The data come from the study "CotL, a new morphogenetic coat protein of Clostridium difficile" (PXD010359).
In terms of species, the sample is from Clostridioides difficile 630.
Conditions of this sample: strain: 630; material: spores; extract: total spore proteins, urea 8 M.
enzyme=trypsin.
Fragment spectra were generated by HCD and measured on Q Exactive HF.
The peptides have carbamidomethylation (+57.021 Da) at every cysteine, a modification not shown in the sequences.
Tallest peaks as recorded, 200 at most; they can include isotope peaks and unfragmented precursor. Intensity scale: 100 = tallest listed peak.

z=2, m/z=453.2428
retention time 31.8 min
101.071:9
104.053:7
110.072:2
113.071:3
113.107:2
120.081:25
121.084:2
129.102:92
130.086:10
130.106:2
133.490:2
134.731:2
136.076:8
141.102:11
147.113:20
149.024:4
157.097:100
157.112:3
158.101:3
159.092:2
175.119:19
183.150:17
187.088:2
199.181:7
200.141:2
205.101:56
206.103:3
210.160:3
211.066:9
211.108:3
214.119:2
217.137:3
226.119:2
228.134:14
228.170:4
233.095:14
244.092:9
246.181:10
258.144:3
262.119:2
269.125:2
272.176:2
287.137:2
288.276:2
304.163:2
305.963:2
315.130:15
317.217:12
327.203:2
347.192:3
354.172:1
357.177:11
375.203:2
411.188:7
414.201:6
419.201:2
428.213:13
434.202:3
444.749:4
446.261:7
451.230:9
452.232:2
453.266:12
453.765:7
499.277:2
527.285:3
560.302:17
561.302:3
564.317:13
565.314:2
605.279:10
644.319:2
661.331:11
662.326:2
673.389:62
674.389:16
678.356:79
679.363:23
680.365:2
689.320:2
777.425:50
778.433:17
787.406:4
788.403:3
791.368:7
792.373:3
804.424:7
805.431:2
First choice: TMLNEAVK (prob. 0.99)
Elemental formula: C38H68N10O13S | Theoretical neutral mass: 904.4688 Da | Error: +2.5 ppm | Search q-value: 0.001 | From protein: Vitamin B12-dependent ribonucleotide reductase (CD630_12610, Q18BC3) | Measured neutral mass: 904.471 Da | Order not fixed by the main ion series: none
Identified fragments: 129.102 (y1-18); 673.389 (y6); 205.101 (a2); 147.113 (y1); 560.302 (y5); 674.389 (y6 isotope); 315.130 (int. NEA); 233.095 (b2); 428.213 (int. LNEA); 317.217 (y3); 357.177 (int. LNE); 246.181 (y2); 130.086 (y1-17); 104.053 (immonium M); 446.261 (y4); 804.424 (y7); 414.201 (int. NEAV); 787.406 (y7-17); 206.103 (a2 isotope); 561.302 (y5 isotope); 788.403 (y7-17 isotope); 130.106 (y1-18 isotope); 805.431 (y7 isotope)
Likely interfering peptide: KVNLFER, 2+, precursor 453.26. Ions: 175.119 (y1); 228.170 (b2); 304.163 (y2); 451.230 (y3); 564.317 (y4); 678.356 (y5); 777.425 (y6)